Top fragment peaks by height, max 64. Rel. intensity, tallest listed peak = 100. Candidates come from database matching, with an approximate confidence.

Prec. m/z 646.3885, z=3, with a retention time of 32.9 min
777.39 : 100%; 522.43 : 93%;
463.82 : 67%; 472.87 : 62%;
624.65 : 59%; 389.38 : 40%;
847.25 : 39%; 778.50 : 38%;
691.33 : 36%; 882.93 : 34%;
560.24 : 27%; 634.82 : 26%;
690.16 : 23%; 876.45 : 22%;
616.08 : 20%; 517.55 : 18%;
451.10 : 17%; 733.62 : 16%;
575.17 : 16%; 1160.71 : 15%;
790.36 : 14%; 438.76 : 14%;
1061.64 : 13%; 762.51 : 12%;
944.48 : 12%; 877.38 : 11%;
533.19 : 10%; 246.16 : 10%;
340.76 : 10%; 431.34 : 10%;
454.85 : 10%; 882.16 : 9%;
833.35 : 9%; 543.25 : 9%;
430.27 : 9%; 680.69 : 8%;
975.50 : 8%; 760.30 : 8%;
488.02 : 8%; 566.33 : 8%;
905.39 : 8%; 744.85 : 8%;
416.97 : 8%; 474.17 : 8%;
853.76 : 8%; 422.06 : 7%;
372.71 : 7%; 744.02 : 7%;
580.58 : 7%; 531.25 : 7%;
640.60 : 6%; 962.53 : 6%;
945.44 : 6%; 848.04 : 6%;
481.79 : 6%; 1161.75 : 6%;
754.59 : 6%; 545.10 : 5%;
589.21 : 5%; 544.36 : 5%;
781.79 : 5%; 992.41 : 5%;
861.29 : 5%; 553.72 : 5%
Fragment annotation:
ion	m/z
y4	430.27
y5 +I	543.25
y6++ +H	340.76
y7 +P	777.39
y7++	389.38
y8 +V	876.45
y8++	438.76
y9 +V	975.50
y11++ +TT	589.21
b2 +[+304.2054]-ID	533.19
b5 +LNT	861.29
b6 +T	962.53
b7 +V	1061.64
b7++	531.25
b8 +V	1160.71
b11++ +PHI	754.59
b13++ +VV	853.76
b14++ +G	882.16
b6-H2O	944.48
b7-H2O++	522.43
y12+++ or b5++	431.34
b4 or y14++	760.30
prec-H2O+++	640.60
y7 isotope	778.50
y8 isotope	877.38
b8 isotope	1161.75
ID: [+304.2054]-IDLNTTVVPHIVVGR
Chance of being right: 0.99
Elemental formula: C80[13C]7H149N24[15N]O24 | Theoretical neutral mass: 1936.1413 Da | Error: +1.2 ppm | Explained intensity: 43% | Cleavages seen: 11 of 14 | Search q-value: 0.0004 | Source protein: Phosphoacetylglucosamine mutase (PCM1, P38628) | Protein positions: 123-137 | Neutral mass: 1936.144 Da

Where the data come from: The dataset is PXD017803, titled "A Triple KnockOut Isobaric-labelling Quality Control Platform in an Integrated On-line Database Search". The sample is from Saccharomyces cerevisiae. Digestion: trypsin. MS/MS fragmentation: CID. Fragments were measured at unit resolution, so match them within 0.5 m/z.